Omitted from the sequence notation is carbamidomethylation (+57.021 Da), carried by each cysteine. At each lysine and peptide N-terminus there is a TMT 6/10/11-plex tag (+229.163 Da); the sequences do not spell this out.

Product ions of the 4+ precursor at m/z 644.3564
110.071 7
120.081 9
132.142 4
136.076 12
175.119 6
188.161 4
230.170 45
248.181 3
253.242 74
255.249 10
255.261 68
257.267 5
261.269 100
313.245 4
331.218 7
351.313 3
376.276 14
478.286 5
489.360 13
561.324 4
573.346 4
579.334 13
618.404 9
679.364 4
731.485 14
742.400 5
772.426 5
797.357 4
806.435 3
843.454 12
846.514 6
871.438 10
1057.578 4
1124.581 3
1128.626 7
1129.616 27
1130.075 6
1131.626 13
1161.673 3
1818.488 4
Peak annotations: y1 = 376.276, y2 = 489.360, y3 = 618.404, y4 = 731.485, y5 = 846.514, b1 = 331.218, b2 = 478.286, b3 = 579.334, b4 = 742.400, b5 = 871.438, b3-H2O = 561.324, imm F = 120.081, imm Y = 136.076, tag ion = 230.170
ID: TFTYENRDDKDLEIK (prob. 99%)
Elemental formula: C106[13C]12H187N24[15N]3O36
Monoisotopic mass: 2573.3946 Da
Precursor error: +0.7 ppm
Bonds covered: 10 of 14
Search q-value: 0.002
Protein: Uncharacterized protein (MGAL_10B030373, A0A8B6DR16)
Location: 50-64
Taxon: Mytilus galloprovincialis
Precursor neutral mass: 2573.396 Da
Order not fixed by the main ion series: N6-K10

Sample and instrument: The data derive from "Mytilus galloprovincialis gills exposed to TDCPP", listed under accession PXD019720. Taxon: Mytilus galloprovincialis. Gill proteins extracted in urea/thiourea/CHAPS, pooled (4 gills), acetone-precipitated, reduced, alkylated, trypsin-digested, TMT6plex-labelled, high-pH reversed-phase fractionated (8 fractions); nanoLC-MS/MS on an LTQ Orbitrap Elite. The sample was digested using trypsin. The instrument in this experiment was LTQ Orbitrap Elite.